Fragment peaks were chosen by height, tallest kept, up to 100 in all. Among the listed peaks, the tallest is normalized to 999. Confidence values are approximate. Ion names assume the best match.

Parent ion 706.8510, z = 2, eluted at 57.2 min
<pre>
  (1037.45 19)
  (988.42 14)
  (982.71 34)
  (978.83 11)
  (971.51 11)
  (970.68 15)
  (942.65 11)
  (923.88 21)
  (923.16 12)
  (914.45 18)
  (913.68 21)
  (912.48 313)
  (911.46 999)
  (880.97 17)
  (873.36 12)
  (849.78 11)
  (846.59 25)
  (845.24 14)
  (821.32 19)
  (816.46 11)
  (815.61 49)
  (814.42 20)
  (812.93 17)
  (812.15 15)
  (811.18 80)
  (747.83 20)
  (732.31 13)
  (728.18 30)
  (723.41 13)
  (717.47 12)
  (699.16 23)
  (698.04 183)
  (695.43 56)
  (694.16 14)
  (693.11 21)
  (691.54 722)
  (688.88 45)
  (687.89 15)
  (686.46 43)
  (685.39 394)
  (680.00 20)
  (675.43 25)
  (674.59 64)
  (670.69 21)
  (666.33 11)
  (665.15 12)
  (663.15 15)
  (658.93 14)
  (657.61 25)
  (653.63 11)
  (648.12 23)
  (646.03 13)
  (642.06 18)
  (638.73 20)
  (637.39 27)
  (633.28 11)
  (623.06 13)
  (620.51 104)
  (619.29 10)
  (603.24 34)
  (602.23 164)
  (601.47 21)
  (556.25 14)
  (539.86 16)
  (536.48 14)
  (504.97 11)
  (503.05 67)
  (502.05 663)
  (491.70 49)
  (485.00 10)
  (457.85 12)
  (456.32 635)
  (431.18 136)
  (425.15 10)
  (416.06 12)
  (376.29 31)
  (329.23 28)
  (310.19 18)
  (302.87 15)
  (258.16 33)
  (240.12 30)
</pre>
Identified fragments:
y1 +K[TMT6plex]	376.29
y3 +PE	602.23
y6 +PPD	911.46
y6++	456.32
y7++ +A	491.70
y9++ +EQ	620.51
b3 +[Acetyl]-MEQ	431.18
b4 +A	502.05
b7 +PPD	811.18
precursor-H2O++	698.04
b4 M+1	503.05
y3 M+1	603.24
b7 M+1	812.15
y6 M+1	912.48
Top candidate: [Acetyl]-MEQAPPDPEK[TMT6plex] (prob. 0.99)
PTMs: acetylation on the N-terminus and a TMT 6/10/11-plex tag on K10 | Precursor mass error: +1.3 ppm | Species: Mus musculus | Measured neutral mass: 1411.687 Da | Order taken from the database: E2-Q3, P5-D7, P8-E9

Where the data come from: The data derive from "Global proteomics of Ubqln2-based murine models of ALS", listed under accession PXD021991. Organisms in this study: Homo sapiens and Mus musculus. For digestion, trypsin was used. The data were collected using CID fragmentation. The fragment scans are low resolution (about ±0.5 m/z).